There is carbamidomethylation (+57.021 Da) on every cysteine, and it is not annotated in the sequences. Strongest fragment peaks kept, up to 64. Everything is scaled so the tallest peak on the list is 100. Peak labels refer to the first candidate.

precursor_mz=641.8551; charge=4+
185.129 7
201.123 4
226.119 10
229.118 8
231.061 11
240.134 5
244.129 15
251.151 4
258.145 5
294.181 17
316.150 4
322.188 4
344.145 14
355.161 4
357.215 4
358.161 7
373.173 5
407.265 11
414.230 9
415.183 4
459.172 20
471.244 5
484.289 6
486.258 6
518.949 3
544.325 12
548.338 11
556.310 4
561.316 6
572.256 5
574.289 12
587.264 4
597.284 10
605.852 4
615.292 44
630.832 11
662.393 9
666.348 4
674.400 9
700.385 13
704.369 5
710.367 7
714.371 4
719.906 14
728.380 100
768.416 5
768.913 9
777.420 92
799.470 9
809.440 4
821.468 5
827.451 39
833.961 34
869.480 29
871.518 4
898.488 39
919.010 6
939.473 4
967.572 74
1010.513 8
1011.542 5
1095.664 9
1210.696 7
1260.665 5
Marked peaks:
185.129 internal AI
201.123 internal DL-CO
229.118 internal DL
231.061 internal N[Deamidated]D
240.134 b(2)-H2O
244.129 internal DK
251.151 internal HL
258.145 b(2)
294.181 y(2)
322.188 internal LAH
344.145 internal IN[Deamidated]D
355.161 b(3)-H2O
357.215 internal LDK
358.161 internal EDL
373.173 b(3)
407.265 y(3)
414.230 b(7) 2+
415.183 internal AIN[Deamidated]D
459.172 internal N[Deamidated]DLD
471.244 internal DLEI
484.289 y(9) 2+
486.258 b(4)
544.325 y(4)
548.338 y(10) 2+
556.310 y(15) 3+
561.316 internal PAALAH
597.284 b(5)-H2O
605.852 y(11) 2+
615.292 b(5)
662.393 y(12) 2+
700.385 a(6)
710.367 b(6)-H2O
719.906 y(13) 2+
728.380 b(6)
768.416 y(14)-H2O 2+
768.913 y(14)-NH3 2+
777.420 y(14) 2+
809.440 b(7)-H2O
827.451 b(7)
833.961 y(15) 2+
869.480 y(16) 2+
898.488 b(8)
919.010 y(17) 2+
967.572 y(9)
1095.664 y(10)
1210.696 y(11)
Top hit: KEDLEIVAIN[Deamidated]DLDKPAALAHLFK [99%]
Mods: deamidation on N10
Mass error: +0.6 ppm
Backbone bonds with an ion: 16 of 22
Protein: Glyceraldehyde-3-phosphate dehydrogenase (gapA, Q1D8J1)
Organism: Myxococcus xanthus
Order not shown by the fragments: K1-E2, P15-A19, F22-K23

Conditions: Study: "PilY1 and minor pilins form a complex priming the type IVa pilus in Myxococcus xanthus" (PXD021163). The origin of the sample is Myxococcus xanthus DK 1622. Experimental condition: strain: DK1622 derivative. Proteolysis was carried out with trypsin. Instrument: Q Exactive.